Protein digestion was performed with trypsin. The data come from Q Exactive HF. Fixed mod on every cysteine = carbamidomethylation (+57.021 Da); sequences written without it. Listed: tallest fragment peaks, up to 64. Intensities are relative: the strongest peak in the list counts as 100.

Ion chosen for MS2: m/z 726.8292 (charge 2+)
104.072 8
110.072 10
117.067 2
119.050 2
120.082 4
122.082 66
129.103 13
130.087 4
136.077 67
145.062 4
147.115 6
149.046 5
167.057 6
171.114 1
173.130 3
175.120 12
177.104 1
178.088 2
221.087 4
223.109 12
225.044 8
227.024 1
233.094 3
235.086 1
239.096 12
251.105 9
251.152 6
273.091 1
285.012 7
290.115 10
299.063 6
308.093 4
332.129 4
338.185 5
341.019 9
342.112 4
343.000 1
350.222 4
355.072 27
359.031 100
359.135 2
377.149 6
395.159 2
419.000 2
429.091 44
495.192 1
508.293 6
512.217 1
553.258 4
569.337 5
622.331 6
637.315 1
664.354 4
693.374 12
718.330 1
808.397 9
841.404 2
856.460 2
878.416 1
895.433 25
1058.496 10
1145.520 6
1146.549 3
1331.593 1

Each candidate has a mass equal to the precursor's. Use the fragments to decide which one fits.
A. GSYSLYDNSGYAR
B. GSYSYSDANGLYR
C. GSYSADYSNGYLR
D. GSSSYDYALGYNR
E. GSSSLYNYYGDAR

(B)
Matched b and y ions: 5 for A, 10 for B, 7 for C, 4 for D and 2 for E.

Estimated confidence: 99%
Peak assignments: a2 = 117.07, imm Y = 136.08, b2 = 145.06, y1 = 175.12, b3-H2O = 290.12, y2 = 338.19, b4-H2O = 377.15, b4 = 395.16, y4 = 508.29, y5 = 622.33, y6 = 693.37, y7 = 808.40, y8 = 895.43, y9 = 1058.50